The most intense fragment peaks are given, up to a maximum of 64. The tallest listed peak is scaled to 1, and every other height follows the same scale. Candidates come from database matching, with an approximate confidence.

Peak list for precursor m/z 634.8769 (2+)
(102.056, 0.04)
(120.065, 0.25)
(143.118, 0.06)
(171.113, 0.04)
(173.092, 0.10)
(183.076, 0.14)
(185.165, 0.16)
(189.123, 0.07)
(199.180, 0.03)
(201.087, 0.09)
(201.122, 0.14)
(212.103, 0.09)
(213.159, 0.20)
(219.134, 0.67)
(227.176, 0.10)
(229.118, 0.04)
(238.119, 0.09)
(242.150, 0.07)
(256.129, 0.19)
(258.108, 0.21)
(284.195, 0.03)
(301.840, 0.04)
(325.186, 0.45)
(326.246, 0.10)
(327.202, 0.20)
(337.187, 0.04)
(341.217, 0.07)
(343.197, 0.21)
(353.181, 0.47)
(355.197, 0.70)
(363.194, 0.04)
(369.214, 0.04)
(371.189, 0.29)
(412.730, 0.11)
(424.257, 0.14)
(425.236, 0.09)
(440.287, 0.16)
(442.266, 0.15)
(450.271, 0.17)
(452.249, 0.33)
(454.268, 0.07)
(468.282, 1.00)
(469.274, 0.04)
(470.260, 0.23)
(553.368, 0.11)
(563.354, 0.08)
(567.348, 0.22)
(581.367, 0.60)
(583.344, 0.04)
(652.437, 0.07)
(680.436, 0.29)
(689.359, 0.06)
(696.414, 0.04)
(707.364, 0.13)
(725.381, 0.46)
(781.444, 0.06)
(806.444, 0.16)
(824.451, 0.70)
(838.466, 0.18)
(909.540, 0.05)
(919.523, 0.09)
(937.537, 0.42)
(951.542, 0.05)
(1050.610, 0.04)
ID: EAGLVPSAVLIVT 99%
Chemical formula: C58H101N13O18 | Mass error: +0.4 ppm | Matched intensity: 75% | Measured neutral mass: 1267.739 Da
Fragment annotation: y1 +T 120.07, y2 +V 219.13, b2 +EA 201.09, b3 +G 258.11, b4 +L 371.19, b5 +V 470.26, b8 +PSA 725.38, b9 +V 824.45, b10 +L 937.54, b11 +I 1050.61, y2-H2O 201.12, b2-H2O 183.08, b4-H2O 353.18, b5-H2O 452.25, b8-H2O 707.36, b9-H2O 806.44, b10-H2O 919.52, a1 102.06, a2 173.09, a4 343.20, a5 442.27, a10 909.54, int(GL-CO) 143.12, int(GL) 171.11, int(LV-CO) 185.17, int(LI-CO) 199.18, int(LV) 213.16, int(LI) 227.18, int(PSA-H2O) 238.12, int(AGL) 242.15, int(PSA) 256.13, int(AVL) 284.20, int(VLI) 326.25, int(AGLV) 341.22, int(VPSA) 355.20, int(PSAVL) 468.28, int(PSAVLI) 581.37

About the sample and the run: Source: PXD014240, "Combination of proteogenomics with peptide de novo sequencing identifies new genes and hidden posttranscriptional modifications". Sample species: Sordaria macrospora. Digestion: trypsin.